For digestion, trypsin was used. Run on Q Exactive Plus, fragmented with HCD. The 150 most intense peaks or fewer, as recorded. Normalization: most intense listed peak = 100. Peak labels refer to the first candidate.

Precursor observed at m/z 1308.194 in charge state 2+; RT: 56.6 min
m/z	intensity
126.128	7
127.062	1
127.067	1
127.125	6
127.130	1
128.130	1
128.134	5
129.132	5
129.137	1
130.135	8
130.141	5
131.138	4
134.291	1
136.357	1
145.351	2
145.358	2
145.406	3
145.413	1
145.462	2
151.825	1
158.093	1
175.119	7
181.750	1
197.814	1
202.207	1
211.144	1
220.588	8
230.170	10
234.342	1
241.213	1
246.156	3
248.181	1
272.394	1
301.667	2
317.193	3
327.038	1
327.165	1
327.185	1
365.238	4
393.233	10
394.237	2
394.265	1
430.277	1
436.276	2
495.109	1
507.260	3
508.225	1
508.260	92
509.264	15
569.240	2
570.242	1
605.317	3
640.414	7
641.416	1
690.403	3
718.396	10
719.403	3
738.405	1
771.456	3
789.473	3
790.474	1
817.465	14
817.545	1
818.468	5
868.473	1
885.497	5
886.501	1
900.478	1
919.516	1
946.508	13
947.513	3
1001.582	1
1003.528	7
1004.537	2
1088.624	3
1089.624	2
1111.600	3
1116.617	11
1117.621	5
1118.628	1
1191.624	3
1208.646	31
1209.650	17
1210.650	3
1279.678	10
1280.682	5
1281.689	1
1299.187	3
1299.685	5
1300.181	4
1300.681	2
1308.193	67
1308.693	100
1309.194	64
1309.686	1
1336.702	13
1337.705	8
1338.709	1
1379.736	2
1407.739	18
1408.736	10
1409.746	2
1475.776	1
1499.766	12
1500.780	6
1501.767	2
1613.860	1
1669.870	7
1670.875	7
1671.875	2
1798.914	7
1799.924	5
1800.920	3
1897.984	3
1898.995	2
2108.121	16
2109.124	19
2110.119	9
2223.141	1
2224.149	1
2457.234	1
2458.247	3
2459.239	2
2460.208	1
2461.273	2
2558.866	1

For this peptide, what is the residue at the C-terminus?
Arginine, symbol R.

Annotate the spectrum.
- precursor(2+) 13C, 1308.69
- b2, 508.26
- precursor(2+), 1308.19
- precursor(2+) 13C2, 1309.19
- y11, 1208.65
- y20 13C, 2109.12
- b11, 1407.74
- y11 13C, 1209.65
- y20, 2108.12
- b2 13C, 509.26
- b5, 817.47
- b10, 1336.70
- b6, 946.51
- y14, 1499.77
- b8, 1116.62
- b4, 718.40
- b11 13C, 1408.74
- b1, 393.23
- whole tag, 230.17
- b9, 1279.68
- y20 13C2, 2110.12
- b10 13C, 1337.71
- reporter ion, 130.14
- b7, 1003.53
- y17, 1798.91
- y16, 1669.87
- y6, 640.41
- reporter ion, 126.13
- y16 13C, 1670.88
- y1, 175.12
- y14 13C, 1500.78
- reporter ion, 127.13
- reporter ion, 130.14
- y17 13C, 1799.92
- y8, 885.50
- b9 13C, 1280.68
- reporter ion, 129.13
- b5 13C, 818.47
- b8 13C, 1117.62
- reporter ion, 128.13
- precursor-H2O(2+) 13C, 1299.69
- reporter ion, 131.14
- a1, 365.24
- precursor-H2O(2+) 13C2, 1300.18
- b6 13C, 947.51
- a5, 789.47
- a4, 690.40
- y11 13C2, 1210.65
- precursor-H2O(2+), 1299.19
- y10, 1111.60
- y2, 246.16
- y3, 317.19
- y18, 1897.98
- a8, 1088.62
- b4 13C, 719.40
- b3, 605.32
- y17 13C2, 1800.92
- y7, 771.46
- y11-NH3, 1191.62
- b7 13C, 1004.54
- y16 13C2, 1671.88
- y18 13C, 1899.00
- b11 13C2, 1409.75
- precursor-H2O(2+) 13C3, 1300.68
- PPENM internal, 569.24
- a11, 1379.74
- a8 13C, 1089.62
- b1 13C, 394.24
- y21 13C, 2224.15
- b10 13C2, 1338.71
- y21, 2223.14
- y6 13C, 641.42
- precursor(2+) 13C3, 1309.69
- y8 13C, 886.50
- PPENM internal 13C, 570.24
- a5 13C, 790.47
- y1-NH3, 158.09
- b9 13C2, 1281.69
- y8-NH3, 868.47
- b8 13C2, 1118.63
- y4, 430.28
- reporter ion, 127.13
- PL internal, 211.14
- reporter ion, 128.13
- reporter ion, 129.14

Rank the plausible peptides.
[TMT6plex]-YDPLVEGIYGAPPENMPLLAAR
Reliability: 0.99

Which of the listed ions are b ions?
b1, b2, b3, b4, b5, b6, b7, b8, b9, b10 and b11.